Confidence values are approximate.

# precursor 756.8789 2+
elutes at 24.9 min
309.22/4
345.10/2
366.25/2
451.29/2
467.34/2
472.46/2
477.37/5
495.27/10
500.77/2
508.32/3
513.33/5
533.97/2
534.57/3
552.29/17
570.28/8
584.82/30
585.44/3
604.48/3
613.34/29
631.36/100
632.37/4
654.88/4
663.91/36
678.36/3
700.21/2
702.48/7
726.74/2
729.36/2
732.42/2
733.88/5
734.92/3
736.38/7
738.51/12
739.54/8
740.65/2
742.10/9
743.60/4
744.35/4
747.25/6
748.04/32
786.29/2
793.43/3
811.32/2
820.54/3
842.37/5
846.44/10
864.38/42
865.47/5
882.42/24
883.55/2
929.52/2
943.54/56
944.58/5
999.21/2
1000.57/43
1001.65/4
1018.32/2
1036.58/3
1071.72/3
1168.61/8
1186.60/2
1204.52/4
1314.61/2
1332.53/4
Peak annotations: 309.22 (y3), 477.37 (y5), 631.36 (y7), 702.48 (y8), 846.44 (y10), 943.54 (y11), 1000.57 (y12), 1071.72 (y13), 1168.61 (y14), 584.82 (y14++), 663.91 (y16++), 513.33 (b6), 570.28 (b7), 811.32 (b10), 882.42 (b11), 1036.58 (b13), 1204.52 (b15), 1332.53 (b17), 495.27 (b6-H2O), 552.29 (b7-H2O), 736.38 (b9-H2O), 793.43 (b10-H2O), 864.38 (b11-H2O), 1186.60 (b15-H2O), 1314.61 (b17-H2O), 613.34 (y7-H2O or y15++), 748.04 (precursor-H2O++), 632.37 (y7 isotope), 865.47 (b11-H2O isotope), 883.55 (b11 isotope), 944.58 (y11 isotope), 1001.65 (y12 isotope)
Ranked matches:
- GETGPAGPSGAPGPAGAR[+6.0201], 99%
Mass error: +0.6 ppm | Bond coverage: 11 of 17 | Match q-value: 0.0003 | Protein: Collagen alpha-1(III) chain (Col3a1, P08121) | Protein's organism: Mus musculus | Observed mass: 1511.743 Da

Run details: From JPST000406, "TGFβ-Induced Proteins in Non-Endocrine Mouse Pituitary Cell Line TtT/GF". The sample analysed here came from Mus musculus. Experimental condition: strain: TtT/GF; material: cultured cells; silac mix: vehicle (light) and TGFβ (heavy); fraction: fraction 10. Digestion was done with trypsin. Which instrument? LTQ Orbitrap. Fragment masses are of low resolution, good to about 0.5 m/z.